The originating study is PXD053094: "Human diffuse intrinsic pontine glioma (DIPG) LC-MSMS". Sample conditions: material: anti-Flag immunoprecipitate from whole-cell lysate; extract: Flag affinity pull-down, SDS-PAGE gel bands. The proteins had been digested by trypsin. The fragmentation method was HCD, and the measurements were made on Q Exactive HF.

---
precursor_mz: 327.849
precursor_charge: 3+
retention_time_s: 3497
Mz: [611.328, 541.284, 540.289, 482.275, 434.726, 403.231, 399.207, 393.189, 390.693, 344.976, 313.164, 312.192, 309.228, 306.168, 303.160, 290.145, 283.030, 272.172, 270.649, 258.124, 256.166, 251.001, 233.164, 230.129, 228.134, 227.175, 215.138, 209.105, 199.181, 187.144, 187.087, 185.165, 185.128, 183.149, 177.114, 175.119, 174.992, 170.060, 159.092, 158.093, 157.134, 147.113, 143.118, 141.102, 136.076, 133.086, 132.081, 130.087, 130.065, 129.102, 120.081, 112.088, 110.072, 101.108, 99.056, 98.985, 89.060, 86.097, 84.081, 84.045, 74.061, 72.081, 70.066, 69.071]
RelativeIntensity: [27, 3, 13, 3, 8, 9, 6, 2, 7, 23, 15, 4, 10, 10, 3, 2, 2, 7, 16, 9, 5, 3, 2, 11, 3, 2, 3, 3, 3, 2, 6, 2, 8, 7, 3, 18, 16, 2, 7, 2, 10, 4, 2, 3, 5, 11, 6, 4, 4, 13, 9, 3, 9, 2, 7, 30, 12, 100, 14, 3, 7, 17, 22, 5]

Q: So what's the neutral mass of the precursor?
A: Taking the proton mass 1.00728 off the m/z and then multiplying by 3 gives 980.525 Da.

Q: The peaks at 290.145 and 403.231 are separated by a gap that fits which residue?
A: The difference is 113.086, which corresponds to leucine or isoleucine (L/I), residue mass 113.084.

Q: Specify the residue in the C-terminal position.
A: Arginine [R].

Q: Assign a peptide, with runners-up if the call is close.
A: IAWAHLDR (99%)

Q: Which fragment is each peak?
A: 86.097 [imm(L/I)]; 110.072 [imm(H)]; 112.088 [imm(R-NH3)]; 157.134 [a2]; 158.093 [y1-NH3]; 159.092 [imm(W)]; 175.119 [y1]; 185.128 [b2]; 209.105 [AH internal]; 230.129 [AW-CO internal]; 258.124 [AW internal]; 270.649 [y4 2+]; 290.145 [y2]; 306.168 [y5 2+]; 390.693 [y6-NH3 2+]; 399.207 [y6 2+]; 403.231 [y3]; 434.726 [y7 2+]; 540.289 [y4]; 611.328 [y5]

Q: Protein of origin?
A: Transcription elongation factor, mitochondrial (TEFM, Q96QE5), residues 180 to 187.

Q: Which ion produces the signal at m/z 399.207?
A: Assignment for m/z 399.207: y6 2+, i.e. the last 6 residues (WAHLDR), charge 2+.

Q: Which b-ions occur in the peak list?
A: b2.

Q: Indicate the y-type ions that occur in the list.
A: y1, y2, y3, y4, y5, y6 and y7.